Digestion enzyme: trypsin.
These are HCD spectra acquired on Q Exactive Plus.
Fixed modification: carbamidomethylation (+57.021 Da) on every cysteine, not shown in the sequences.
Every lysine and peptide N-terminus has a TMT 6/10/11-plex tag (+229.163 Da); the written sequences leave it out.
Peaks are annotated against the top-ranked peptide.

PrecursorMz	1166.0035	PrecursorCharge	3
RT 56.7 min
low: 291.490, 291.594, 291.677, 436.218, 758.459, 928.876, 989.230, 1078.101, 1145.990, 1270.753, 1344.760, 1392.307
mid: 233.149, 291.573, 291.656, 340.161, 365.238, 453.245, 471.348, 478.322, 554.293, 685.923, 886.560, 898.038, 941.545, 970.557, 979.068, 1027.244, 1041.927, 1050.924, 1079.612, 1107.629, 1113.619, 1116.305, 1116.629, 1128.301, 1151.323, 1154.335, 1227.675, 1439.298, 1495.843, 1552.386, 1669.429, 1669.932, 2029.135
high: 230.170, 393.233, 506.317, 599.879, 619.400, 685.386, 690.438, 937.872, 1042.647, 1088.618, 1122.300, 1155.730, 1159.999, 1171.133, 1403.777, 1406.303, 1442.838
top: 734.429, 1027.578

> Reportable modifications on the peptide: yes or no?
No, there is none to report.

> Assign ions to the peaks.
230.170: cleaved tag, 233.149: y_2, 340.161: int PGNA, 365.238: a_1, 393.233: b_1, 453.245: int PGNAL, 471.348: int IK, 478.322: a_2, 506.317: b_2, 554.293: int PGNALT, 599.879: b_9²⁺, 619.400: b_3, 685.386: y_7, 690.438: b_4, 734.429: b_12²⁺, 886.560: b_6, 898.038: b_15²⁺, 941.545: b_16²⁺, 1027.578: b_18²⁺, 1042.647: b_8, 1078.101: b_19²⁺, 1113.619: b_20²⁺, 1155.730: y_9, 1159.999: parent-H2O³⁺, 1171.133: b_21²⁺, 1227.675: b_22²⁺, 1270.753: y_10, 1403.777: y_26²⁺, 1406.303: b_23²⁺, 1439.298: y_27²⁺, 1442.838: y_12, 1495.843: y_28²⁺, 1552.386: y_29²⁺, 2029.135: y_18

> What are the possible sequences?
YILAPVGVRPGDTLLSGDTADIKPGNALTL
Probability: 99%

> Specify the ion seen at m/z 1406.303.
The peak at m/z 1406.303 is b_23²⁺: the first 23 residues (YILAPVGVRPGDTLLSGDTADIK), charge 2+.